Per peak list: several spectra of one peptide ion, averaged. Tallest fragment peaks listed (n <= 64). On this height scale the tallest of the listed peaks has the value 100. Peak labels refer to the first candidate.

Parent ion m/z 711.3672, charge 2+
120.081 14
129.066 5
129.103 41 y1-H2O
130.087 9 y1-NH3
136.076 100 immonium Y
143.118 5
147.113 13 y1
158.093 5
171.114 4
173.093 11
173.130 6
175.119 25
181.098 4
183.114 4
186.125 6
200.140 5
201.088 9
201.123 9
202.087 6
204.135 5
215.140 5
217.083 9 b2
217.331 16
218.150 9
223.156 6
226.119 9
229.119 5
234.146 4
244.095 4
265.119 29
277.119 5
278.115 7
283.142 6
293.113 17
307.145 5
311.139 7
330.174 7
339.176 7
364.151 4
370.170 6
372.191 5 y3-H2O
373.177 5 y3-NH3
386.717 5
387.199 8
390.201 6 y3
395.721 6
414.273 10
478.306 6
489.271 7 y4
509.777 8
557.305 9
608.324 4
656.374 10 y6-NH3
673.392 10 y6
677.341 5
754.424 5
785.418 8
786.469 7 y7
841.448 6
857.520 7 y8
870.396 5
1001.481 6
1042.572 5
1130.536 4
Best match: TDYNAAIALVQDK
P(correct): 0.99
Calculated monoisotopic mass: 1420.7198 Da; Explained intensity: 38%; Organism: Escherichia coli

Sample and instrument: The sample material stems from Escherichia coli. Dissociation method: HCD.